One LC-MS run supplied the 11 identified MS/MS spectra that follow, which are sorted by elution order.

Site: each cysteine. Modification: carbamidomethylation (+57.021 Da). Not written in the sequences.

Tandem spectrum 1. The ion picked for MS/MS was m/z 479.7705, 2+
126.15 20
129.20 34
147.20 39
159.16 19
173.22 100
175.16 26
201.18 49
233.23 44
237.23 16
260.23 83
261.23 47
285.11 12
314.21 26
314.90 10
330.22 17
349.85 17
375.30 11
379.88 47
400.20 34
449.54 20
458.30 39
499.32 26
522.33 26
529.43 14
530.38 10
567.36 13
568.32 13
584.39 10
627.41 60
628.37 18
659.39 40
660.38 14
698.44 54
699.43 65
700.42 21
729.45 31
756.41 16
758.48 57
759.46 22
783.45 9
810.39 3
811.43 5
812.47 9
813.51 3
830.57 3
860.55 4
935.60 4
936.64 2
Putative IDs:
1. SIVHFDLK, 99%
Intensity explained: 51%
Neutral mass: 957.526 Da
Fragment ions:
- a2, 173.22
- y2, 260.23
- b6, 699.43
- y6, 758.48
- b2, 201.18
- y6^2+, 379.88
- y5, 659.39
- y1, 147.20
- y1-18, 129.20
- y4, 522.33
- y6 M+1, 759.46
- b6 M+1, 700.42
- y5^2+, 330.22
- y5 M+1, 660.38
- y3, 375.30
- b5, 584.39
- b7, 812.47
- b7 M+1, 813.51

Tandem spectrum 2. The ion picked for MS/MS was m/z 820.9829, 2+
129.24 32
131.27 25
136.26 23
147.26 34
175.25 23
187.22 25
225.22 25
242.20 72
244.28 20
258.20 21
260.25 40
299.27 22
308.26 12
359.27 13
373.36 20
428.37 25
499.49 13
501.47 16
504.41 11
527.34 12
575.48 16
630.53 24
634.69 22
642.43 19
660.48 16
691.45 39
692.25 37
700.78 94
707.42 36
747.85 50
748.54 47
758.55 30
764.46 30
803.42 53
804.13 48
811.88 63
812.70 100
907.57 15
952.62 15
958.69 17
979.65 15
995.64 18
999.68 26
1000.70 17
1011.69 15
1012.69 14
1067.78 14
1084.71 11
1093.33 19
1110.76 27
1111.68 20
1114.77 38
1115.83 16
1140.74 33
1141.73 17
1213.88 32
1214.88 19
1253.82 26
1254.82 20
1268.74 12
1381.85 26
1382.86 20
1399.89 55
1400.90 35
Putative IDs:
1. LQGEVDKLKEQILK, 99%
Intensity explained: 52%
Neutral mass: 1639.951 Da
Fragment ions:
- y12^2+, 700.78
- b2, 242.20
- precursor-18^2+, 811.88
- y12, 1399.89
- y2, 260.25
- b12^2+ or y12-18^2+, 691.45
- y9, 1114.77
- y12 M+1, 1400.90
- y1, 147.26
- b10, 1140.74
- y1-18, 129.24
- y10, 1213.88
- y13^2+, 764.46
- y6, 758.55
- y8, 999.68
- b12, 1381.85
- b4, 428.37
- b2-17, 225.22
- y5, 630.53
- b3, 299.27
- y3, 373.36
- y10 M+1, 1214.88
- b6, 642.43
- y8 M+1, 1000.70
- b10 M+1, 1141.73
- y9 M+1, 1115.83
- y4, 501.47
- b9, 1011.69
- b5, 527.34
- b11, 1268.74

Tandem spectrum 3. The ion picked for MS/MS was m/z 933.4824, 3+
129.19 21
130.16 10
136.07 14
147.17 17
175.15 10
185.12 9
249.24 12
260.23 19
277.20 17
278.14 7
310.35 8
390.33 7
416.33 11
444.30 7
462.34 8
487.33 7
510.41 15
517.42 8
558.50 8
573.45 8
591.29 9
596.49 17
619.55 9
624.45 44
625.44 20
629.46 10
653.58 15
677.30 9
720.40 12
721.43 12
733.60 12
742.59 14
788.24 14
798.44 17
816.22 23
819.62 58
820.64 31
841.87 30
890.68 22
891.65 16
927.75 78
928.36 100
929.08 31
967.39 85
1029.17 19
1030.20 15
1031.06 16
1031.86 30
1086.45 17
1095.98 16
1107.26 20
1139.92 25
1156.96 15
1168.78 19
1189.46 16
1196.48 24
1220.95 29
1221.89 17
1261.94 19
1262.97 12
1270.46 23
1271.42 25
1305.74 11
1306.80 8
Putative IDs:
1. EFMNSEKPVASICHGQQILAAAGVLK, 99%
Intensity explained: 46%
Neutral mass: 2797.425 Da
Fragment ions:
- y19^2+, 967.39
- precursor-18^3+, 927.75
- b23^2+, 1220.95
- y23^2+, 1196.48
- b24^2+, 1270.46
- b14^2+, 816.22
- y25^3+, 890.68
- y1-18, 129.19
- y24^2+, 1261.94
- y2, 260.23
- b18^2+, 1029.17
- y12, 1168.78
- y1, 147.17
- b2, 277.20
- y21^2+, 1095.98
- y20^2+, 1031.06
- y13^2+, 653.58
- b21^2+, 1156.96
- y8, 742.59
- a2, 249.24
- b6-18, 720.40
- y14^2+, 733.60
- y4, 416.33
- y13, 1305.74
- y7, 629.46
- b5-18, 591.29
- y13 M+1, 1306.80
- y6, 558.50
- b3-18, 390.33
- y5, 487.33

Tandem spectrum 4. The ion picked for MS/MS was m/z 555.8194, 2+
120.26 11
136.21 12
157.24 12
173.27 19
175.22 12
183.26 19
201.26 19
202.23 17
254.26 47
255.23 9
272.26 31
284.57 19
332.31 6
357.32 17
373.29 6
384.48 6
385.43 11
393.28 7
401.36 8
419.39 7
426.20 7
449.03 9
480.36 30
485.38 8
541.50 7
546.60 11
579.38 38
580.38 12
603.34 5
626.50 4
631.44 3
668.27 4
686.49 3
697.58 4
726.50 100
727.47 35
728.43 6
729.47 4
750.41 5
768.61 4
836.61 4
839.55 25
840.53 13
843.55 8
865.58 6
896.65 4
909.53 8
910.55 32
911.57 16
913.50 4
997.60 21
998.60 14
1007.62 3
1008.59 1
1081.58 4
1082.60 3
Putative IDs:
1. LSAIFVSAFR, 99%
Intensity explained: 72%
Neutral mass: 1109.624 Da
Fragment ions:
- y6, 726.50
- b3-18, 254.26
- y5, 579.38
- y6 M+1, 727.47
- y8, 910.55
- b3, 272.26
- y4, 480.36
- y7, 839.55
- y9, 997.60
- a2, 173.27
- b2, 201.26
- b2-18, 183.26
- a4, 357.32
- y8 M+1, 911.57
- y9 M+1, 998.60
- y7 M+1, 840.53
- y1-18, 157.24
- y1, 175.22
- y5 M+1, 580.38
- b4, 385.43
- imm F, 120.26
- y3, 393.28
- b6, 631.44

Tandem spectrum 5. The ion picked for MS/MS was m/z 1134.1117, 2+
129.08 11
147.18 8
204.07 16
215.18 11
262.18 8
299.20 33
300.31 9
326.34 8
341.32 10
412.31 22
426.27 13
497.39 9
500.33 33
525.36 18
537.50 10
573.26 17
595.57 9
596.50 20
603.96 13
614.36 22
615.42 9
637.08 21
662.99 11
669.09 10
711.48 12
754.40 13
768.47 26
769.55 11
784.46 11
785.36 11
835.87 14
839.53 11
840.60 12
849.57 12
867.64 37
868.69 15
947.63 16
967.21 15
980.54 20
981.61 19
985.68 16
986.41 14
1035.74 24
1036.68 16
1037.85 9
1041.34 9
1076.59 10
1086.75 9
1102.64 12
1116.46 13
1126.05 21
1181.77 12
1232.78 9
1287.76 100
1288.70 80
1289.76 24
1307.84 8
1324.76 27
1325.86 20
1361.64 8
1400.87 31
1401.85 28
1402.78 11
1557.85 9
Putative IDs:
1. VAQLLADGVIPNEYGINPQQK, 90%
Intensity explained: 53%
Neutral mass: 2266.209 Da
Fragment ions:
- y11, 1287.76
- y11 M+1, 1288.70
- b9, 867.64
- y4, 500.33
- b3, 299.20
- y12, 1400.87
- y12 M+1, 1401.85
- b8, 768.47
- b4, 412.31
- y5, 614.36
- b10, 980.54
- b6, 596.50
- b5, 525.36
- y8, 947.63
- b9 M+1, 868.69
- b9-18, 849.57
- b7, 711.48
- a9, 839.53
- b8 M+1, 769.55
- y7, 784.46
- y9, 1076.59
- y5 M+1, 615.42
- a5, 497.39
- y1, 147.18

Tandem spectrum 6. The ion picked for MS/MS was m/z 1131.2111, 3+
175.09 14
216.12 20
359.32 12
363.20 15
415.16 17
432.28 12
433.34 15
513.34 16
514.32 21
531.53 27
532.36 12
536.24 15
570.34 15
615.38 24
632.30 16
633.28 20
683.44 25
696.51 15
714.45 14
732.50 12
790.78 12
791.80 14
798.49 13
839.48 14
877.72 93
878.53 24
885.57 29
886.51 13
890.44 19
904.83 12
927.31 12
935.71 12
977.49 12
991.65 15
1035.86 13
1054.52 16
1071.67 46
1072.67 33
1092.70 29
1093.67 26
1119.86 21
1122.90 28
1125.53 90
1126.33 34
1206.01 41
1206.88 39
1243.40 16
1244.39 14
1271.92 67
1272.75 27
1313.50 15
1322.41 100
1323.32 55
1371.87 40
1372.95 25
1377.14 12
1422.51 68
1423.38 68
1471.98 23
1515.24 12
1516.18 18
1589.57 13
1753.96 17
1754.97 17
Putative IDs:
1. QSFSVTVTGSDVDSEVPSSANLIWSDGTHNVR, 99%
Intensity explained: 54%
Neutral mass: 3390.611 Da
Fragment ions:
- y25^2+, 1322.41
- y16^2+, 877.72
- precursor-18^3+, 1125.53
- y27^2+, 1422.51
- y24^2+, 1271.92
- y9, 1071.67
- y26^2+, 1371.87
- y9 M+1, 1072.67
- y8, 885.57
- y20^2+, 1092.70
- y6, 683.44
- y28^2+, 1471.98
- b2, 216.12
- b9-17, 890.44
- y16 M+1, 1754.97
- y16, 1753.96
- y9-17, 1054.52
- y23^2+, 1243.40
- b6-18, 632.30
- b4-17, 433.34
- b3, 363.20
- y1, 175.09
- y8 M+1, 886.51
- y7, 798.49
- y17^2+, 927.31
- b10-17, 977.49
- y29^2+, 1515.24
- b4-18, 432.28
- b7-17, 732.50

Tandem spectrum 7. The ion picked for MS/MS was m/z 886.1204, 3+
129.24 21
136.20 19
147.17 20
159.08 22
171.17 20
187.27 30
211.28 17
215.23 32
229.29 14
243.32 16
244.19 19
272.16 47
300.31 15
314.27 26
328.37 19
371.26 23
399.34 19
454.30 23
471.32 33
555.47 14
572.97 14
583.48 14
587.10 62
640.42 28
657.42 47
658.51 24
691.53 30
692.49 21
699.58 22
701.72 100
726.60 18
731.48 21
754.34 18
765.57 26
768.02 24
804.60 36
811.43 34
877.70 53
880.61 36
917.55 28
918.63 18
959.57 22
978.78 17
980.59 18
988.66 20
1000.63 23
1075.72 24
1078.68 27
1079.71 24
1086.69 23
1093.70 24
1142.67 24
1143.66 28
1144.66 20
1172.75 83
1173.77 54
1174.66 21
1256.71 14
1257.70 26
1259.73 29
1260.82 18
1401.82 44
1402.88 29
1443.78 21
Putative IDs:
1. NKEVWPNLEADTSPSALLSTLQDK, 99%
Intensity explained: 43%
Neutral mass: 2655.339 Da
Fragment ions:
- y11, 1172.75
- y11^2+, 587.10
- y11 M+1, 1173.77
- b5, 657.42
- y7, 804.60
- b4, 471.32
- a2, 215.23
- y6, 691.53
- y12, 1259.73
- y8, 917.55
- b5-17, 640.42
- b5 M+1, 658.51
- y20^2+ or b9-17, 1093.70
- y10, 1075.72
- y19^2+, 1000.63
- b4-17, 454.30
- imm W, 159.08
- b12^2+, 699.58
- y1-18, 129.24
- y9, 988.66
- y1, 147.17
- y2-18, 244.19
- b6, 754.34
- y12 M+1, 1260.82
- y8 M+1, 918.63

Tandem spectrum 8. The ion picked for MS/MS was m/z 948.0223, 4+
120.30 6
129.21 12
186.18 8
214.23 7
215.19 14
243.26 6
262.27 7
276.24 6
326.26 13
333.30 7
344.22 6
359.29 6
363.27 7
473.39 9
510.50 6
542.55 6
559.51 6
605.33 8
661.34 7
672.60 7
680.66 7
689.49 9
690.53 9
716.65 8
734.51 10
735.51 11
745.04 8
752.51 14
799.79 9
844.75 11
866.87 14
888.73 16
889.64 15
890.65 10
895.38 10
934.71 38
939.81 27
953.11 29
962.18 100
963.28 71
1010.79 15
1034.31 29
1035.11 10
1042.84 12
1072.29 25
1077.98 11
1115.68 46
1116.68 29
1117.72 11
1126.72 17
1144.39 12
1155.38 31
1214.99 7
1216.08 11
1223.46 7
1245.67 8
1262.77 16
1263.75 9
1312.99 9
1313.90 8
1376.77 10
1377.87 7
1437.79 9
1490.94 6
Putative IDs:
1. GGVLSYLAEFKPLGDTQKPVTLDFEKPLVELEKK, 90%
Intensity explained: 22%
Neutral mass: 3788.060 Da
Fragment ions:
- y30^3+, 1155.38
- y27^3+, 1034.31
- b18^2+, 953.11
- b12, 1262.77
- y1-18 or y2-18^2+, 129.21
- b23^2+, 1216.08
- y24^2+, 1376.77
- b12 M+1, 1263.75
- b7, 690.53
- y23^2+, 1312.99
- a3, 186.18
- b12-17, 1245.67
- b3, 214.23
- y11^2+, 680.66
- imm F, 120.30
- y9^2+, 542.55

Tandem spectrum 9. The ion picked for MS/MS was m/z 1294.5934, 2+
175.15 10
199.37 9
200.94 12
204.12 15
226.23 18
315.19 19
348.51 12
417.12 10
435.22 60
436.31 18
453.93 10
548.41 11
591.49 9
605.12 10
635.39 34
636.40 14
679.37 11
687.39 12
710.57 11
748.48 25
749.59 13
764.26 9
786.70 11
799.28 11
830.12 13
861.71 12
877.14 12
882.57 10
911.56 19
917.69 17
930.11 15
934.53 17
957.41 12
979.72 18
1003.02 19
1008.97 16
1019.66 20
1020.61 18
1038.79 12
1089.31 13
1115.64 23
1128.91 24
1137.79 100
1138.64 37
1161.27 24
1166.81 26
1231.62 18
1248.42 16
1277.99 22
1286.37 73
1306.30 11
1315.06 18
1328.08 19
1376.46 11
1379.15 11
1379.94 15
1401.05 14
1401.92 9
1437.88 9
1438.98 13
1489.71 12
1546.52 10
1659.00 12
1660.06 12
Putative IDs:
1. GPCPNCGTENTSFFGTILSISSGGK, 99%
Intensity explained: 33%
Neutral mass: 2587.172 Da
Fragment ions:
- y22^2+, 1137.79
- y5, 435.22
- y7, 635.39
- y12, 1166.81
- y8, 748.48
- y11, 1019.66
- b3, 315.19
- y5 M+1, 436.31
- y2, 204.12
- y7 M+1, 636.40
- y21^2+, 1089.31
- y8 M+1, 749.59
- y9, 861.71
- y6, 548.41

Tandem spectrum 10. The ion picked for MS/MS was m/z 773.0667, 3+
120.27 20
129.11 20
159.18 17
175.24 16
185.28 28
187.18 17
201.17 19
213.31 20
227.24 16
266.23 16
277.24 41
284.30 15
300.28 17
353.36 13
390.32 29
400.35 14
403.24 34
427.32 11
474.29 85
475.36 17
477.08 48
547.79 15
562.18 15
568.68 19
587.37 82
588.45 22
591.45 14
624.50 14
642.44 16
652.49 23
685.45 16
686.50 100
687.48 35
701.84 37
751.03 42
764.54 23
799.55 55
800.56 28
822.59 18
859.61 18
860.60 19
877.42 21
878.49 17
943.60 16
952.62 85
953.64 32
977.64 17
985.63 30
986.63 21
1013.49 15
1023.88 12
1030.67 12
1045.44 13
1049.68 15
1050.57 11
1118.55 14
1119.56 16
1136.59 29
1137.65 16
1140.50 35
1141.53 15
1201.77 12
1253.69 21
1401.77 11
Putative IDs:
1. FELPENFGDSPVSVIVLANNR, 99%
Intensity explained: 48%
Neutral mass: 2316.178 Da
Fragment ions:
- y6, 686.50
- y4, 474.29
- y5, 587.37
- y7, 799.55
- b14-18^2+, 751.03
- b2, 277.24
- y6 M+1, 687.48
- y3, 403.24
- y9, 985.63
- b10, 1136.59
- b3, 390.32
- y7 M+1, 800.56
- y5 M+1, 588.45
- b7, 877.42
- y9 M+1, 986.63
- b10^2+, 568.68
- y4 M+1, 475.36
- b10 M+1, 1137.65
- b10-17, 1119.56
- y1, 175.24
- b10-18, 1118.55
- y11^2+, 591.45
- y7^2+, 400.35

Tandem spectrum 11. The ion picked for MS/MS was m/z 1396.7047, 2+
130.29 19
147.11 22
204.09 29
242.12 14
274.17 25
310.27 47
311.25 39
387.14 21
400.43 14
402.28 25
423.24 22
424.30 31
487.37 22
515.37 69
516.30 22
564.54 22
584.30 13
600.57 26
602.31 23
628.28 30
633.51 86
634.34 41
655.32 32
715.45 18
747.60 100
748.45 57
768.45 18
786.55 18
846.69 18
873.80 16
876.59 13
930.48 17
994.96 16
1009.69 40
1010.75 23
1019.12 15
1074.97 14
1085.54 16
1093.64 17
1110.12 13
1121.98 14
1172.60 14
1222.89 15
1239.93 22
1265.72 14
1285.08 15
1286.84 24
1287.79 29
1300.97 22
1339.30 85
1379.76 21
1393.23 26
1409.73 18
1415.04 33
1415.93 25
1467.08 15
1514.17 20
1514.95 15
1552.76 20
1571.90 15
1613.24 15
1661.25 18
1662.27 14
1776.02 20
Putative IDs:
1. GAICLLSAGSSDFVQNYYVNPLLYK, 99%
Intensity explained: 45%
Neutral mass: 2791.395 Da
Fragment ions:
- y6, 747.60
- y5, 633.51
- b5, 515.37
- y6 M+1, 748.45
- y2, 310.27
- y5 M+1, 634.34
- y8, 1009.69
- b4, 402.28
- y10, 1286.84
- y8 M+1, 1010.75
- a5, 487.37
- b5 M+1, 516.30
- y3, 423.24
- y1, 147.11
- y14, 1776.02
- y7, 846.69
- b8-18, 768.45
- b8, 786.55
- b7, 715.45
- b10, 930.48
- y9, 1172.60
- b3, 242.12

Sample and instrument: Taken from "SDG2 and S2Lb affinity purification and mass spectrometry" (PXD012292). Species of origin: Arabidopsis thaliana. Affinity purification-mass spectrometry was used to identify proteins interacting with the Arabidopsis histone H3K4 methyltransferase SDG2 and the COMPASS-like subunit S2Lb. Immunoprecipitates from myc-SDG2 and S2Lb-GFP expressing seedlings were compared with wild-type seedling controls across biological replicates. Recorded for this sample: material: seedlings; time: 10 days old. Proteolysis was carried out with trypsin. Instrument = Orbitrap Fusion. Expect fragment mass errors of up to 0.5 m/z.